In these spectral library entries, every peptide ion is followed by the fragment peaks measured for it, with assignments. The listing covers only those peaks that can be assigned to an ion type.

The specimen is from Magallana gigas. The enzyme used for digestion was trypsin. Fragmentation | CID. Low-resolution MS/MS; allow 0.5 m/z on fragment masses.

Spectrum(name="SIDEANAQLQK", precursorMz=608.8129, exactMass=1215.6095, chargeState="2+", Mz=[201.12,275.15,316.24,388.32,445.31,498.24,508.87,516.35,517.36,587.41,588.47,599.68,684.41,701.46,702.58,772.43,773.52,812.55,829.40,901.48,942.43,1016.58,1017.61,1053.45,1070.44,1071.46], rel_int=[13,19,22,42,14,19,41,79,10,46,12,100,51,77,17,36,11,9,20,23,55,75,28,11,41,18], ion=["b2+","y2+","b3+","y3+","b4+","b5-H2O+","y9++","y4+","y4+ 13C","y5+","y5+ 13C","p-H2O++","y6-NH3+ or b7-NH3+","y6+","y6+ 13C","y7+","y7+ 13C","b8-NH3+","b8+","y8+","b9+","y9+","y9+ 13C","b10-NH3+","b10+","b10+ 13C"])
Probability: 0.99

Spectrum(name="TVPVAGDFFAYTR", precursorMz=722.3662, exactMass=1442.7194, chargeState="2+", Mz=[510.45,613.40,622.41,804.52,934.53,976.57,1047.58,1243.67], rel_int=[1,2,100,2,1,4,3,5], ion=["y4+","y11-H2O++","y11++ or b7-H2O+","y6+","b9+","y8+","y9+","y11+"])
Probability: 0.99

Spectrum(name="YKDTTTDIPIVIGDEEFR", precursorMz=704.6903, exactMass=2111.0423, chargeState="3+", Mz=[322.25,433.33,451.37,518.29,575.10,580.39,588.10,615.56,624.60,672.14,681.20,692.90,695.41,696.47,752.39,753.39,767.05,831.54,865.46,866.45,896.05,938.41,939.37,964.55,965.64,1148.64,1149.62,1174.65,1247.70,1248.61], rel_int=[6,11,6,4,11,5,28,14,43,30,74,8,32,11,100,34,5,5,39,15,8,21,9,16,7,7,5,5,9,9], ion=["y2+","y7++ or y3-H2O+","y3+","b9++","b10++","y4+","y10++","b11-H2O++","b11++","b12-H2O++","b12++","y12-H2O++","y5+","y5+ 13C","y6+","y6+ 13C","b14++","b15++","y7+","y7+ 13C","b16++","b8+","b8+ 13C","y8+","y8+ 13C","b10+","b10+ 13C","y10+","b11+","b11+ 13C"])
Probability: 0.99

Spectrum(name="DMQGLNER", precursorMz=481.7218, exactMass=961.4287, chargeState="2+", Mz=[175.27,219.17,247.07,304.25,349.93,357.15,358.78,375.20,418.30,432.37,531.41,545.27,588.35,716.46,788.44], rel_int=[5,18,12,7,15,4,51,15,33,18,10,14,100,53,4], ion=["y1+","a2+","b2+","y2+","y6-H2O++","b3-H2O+","y6++","b3+","y3+","b4+","y4+","b5+","y5+","y6+","b7+"])
Probability: 0.99

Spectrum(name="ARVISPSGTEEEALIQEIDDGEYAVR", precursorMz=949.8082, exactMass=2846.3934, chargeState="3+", Mz=[345.33,508.43,664.46,694.43,721.10,777.38,809.36,832.59,841.71,906.24,924.54,1020.16,1037.51,1038.51,1077.65,1166.54,1167.62,1170.54,1204.56,1243.31,1252.26,1276.55,1277.53,1278.80,1287.86,1294.61,1295.53,1328.42,1337.44], rel_int=[5,18,5,16,13,19,12,4,18,34,22,29,17,5,28,14,4,34,4,12,49,6,5,9,46,13,4,25,100], ion=["y3+","y4+","b13++","y6+ or b7-NH3+","b14++","b15++","y7+","b16-H2O++","b16++","b17++","y8+","b19++","y9+","y9+ 13C","b20++","y10+","y10+ 13C","b22++","y22++","b23-H2O++","b23++","y11-H2O+","y11-H2O+ 13C","b24-H2O++","b24++","y11+","y11+ 13C","b25-H2O++","b25++"])
Probability: 0.99